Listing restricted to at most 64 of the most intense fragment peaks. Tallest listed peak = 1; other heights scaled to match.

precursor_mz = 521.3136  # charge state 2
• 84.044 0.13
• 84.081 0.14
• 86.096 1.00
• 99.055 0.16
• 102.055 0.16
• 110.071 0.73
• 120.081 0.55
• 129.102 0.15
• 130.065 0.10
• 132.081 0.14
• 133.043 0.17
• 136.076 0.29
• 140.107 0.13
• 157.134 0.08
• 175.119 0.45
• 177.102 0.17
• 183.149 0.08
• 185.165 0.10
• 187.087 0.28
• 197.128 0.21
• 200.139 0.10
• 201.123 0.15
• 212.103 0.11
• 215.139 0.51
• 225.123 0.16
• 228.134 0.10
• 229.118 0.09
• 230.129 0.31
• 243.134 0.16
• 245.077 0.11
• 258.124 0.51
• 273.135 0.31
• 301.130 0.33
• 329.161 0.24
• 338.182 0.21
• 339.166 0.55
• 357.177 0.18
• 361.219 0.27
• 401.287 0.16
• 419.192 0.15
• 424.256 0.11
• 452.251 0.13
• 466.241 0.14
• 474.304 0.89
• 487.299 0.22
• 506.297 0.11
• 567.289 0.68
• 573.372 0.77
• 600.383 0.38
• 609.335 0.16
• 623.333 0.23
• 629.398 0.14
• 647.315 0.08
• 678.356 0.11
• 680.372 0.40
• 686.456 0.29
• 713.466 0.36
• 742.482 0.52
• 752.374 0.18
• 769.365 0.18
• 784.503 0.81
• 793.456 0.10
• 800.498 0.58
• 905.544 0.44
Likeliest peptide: AWALLQK(+56.03)R
Estimated confidence: 0.90
Could also be: -
Formula: C49H80N14O11
Monoisotopic mass: 1040.6131 Da
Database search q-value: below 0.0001
From protein: Bifunctional coenzyme A synthase (COASY, Q13057)
Residues whose order the peaks leave open: A1-W2, Q6-K7
Peak assignments: 84.044 = imm Q-NH3, 86.096 = imm L/I, 175.119 = y1+, 230.129 = a2+, 258.124 = b2+, 329.161 = b3+, 487.299 = y3+, 600.383 = y4+, 713.466 = y5+, 784.503 = y6+

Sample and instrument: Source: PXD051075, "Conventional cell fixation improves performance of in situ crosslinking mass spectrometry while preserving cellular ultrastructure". Species listed for the study: Escherichia coli and Homo sapiens. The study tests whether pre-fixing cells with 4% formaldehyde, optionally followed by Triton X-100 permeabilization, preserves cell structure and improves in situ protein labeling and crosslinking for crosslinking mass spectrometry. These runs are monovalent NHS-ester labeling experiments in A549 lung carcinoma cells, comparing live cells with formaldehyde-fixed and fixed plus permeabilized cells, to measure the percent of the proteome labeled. The sample: strain: A549; material: cells; treatment: no fixation; dose: 1 mM labeling reagent; time: 30 min labeling; medium: Ham's F-12K with 10% FBS. Digestion was done with trypsin. Fragmentation was carried out by HCD, with Orbitrap Eclipse as the instrument.